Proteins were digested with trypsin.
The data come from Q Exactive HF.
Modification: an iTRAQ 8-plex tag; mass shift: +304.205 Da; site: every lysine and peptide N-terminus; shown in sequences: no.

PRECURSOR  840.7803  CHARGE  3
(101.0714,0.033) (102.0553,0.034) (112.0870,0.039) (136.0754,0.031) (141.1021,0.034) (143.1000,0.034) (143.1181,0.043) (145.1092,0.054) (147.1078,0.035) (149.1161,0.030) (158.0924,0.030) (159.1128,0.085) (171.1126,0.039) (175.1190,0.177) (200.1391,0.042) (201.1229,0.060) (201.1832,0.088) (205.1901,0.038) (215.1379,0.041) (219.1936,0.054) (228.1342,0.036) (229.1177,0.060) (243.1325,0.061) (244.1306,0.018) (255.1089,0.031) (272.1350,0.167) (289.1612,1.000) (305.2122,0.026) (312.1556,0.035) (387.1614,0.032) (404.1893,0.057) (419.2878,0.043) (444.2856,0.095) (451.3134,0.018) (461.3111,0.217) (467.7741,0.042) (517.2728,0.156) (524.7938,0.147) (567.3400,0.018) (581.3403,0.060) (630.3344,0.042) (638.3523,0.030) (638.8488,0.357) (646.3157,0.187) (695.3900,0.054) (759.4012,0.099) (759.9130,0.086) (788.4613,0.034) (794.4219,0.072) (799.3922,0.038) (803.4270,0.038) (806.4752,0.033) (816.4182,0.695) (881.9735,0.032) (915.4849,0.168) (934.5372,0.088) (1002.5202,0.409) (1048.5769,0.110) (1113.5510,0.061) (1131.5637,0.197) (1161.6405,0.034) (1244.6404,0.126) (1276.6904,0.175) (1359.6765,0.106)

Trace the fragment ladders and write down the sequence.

In neutral form, the 3+ precursor at m/z 840.7803 has a mass of 2519.319 Da.

y series | from C-terminus | start H2O + H+ (19.018):
y1 175.1190: +156.1012 = R
y2 289.1612: +114.0422 = N
y3 404.1893: +115.0281 = D
y4 517.2728: +113.0835 = L/I
y5 646.3157: +129.0429 = E
y6 759.4012: +113.0855 = L/I
y7 816.4182: +57.0170 = G
y8 915.4849: +99.0667 = V
y9 1002.5202: +87.0353 = S
y10 1131.5637: +129.0435 = E
y11 1244.6404: +113.0767 = L/I
y12 1359.6765: +115.0361 = D
From the last y ion to the intact peptide (MH+): 1160.65 = a gap of unknown composition

From a start of one proton (1.007), the b ions read from the N-terminal end:
b1 461.3111: +460.3038 = R with the terminal +304.21
b? 806.4752: +345.1641 = a gap of unknown composition
b? 934.5372: +128.0620 = Q
b? 1048.5769: +114.0397 = N
b? 1276.6904: +228.1135 = a mass that would fit D + L/I, or E + V

Joining the ladders at b 1048.5769 and y 1359.6765: 113.08 = L/I

From these steps alone: R<gap 345.1641>QNLDLESVGLELDNR. Mass does not tell L from I, so L stands for either.

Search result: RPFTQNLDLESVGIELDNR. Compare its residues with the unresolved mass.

PFT weighs 345.169, for the gap of 345.1641.
Whole peptide: calculated 2519.329 Da, measured 2519.319.

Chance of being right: 99%
Identified fragments: 175.1190: y1+ | 289.1612: y2+ | 404.1893: y3+ | 517.2728: y4+ | 646.3157: y5+ | 759.4012: y6+ | 816.4182: y7+ | 915.4849: y8+ | 1002.5202: y9+ | 1131.5637: y10+ | 1244.6404: y11+ | 1359.6765: y12+ | 461.3111: b1+ | 806.4752: b4+ | 934.5372: b5+ | 467.7741: b5++ | 1048.5769: b6+ | 524.7938: b6++ | 581.3403: b7++ | 1276.6904: b8+ | 638.8488: b8++ | 695.3900: b9++ | 759.9130: b10++ | 803.4270: b11++ | 158.0924: y1-NH3+ | 272.1350: y2-NH3+ | 387.1614: y3-NH3+ | 799.3922: y7-NH3+ | 1113.5510: y10-H2O+ | 788.4613: b4-H2O+ | 630.3344: b8-NH3++ | 794.4219: b11-H2O++ | 143.1181: internal GI-CO | 171.1126: internal GI | 200.1391: internal NL-CO | 201.1229: internal LD-CO | 215.1379: internal LE-CO | 228.1342: internal NL | 229.1177: internal LD | 243.1325: internal LE | 244.1306: internal SVG | 101.0714: Q immonium | 102.0553: E immonium | 112.0870: R-NH3 immonium | 305.2122: tag ion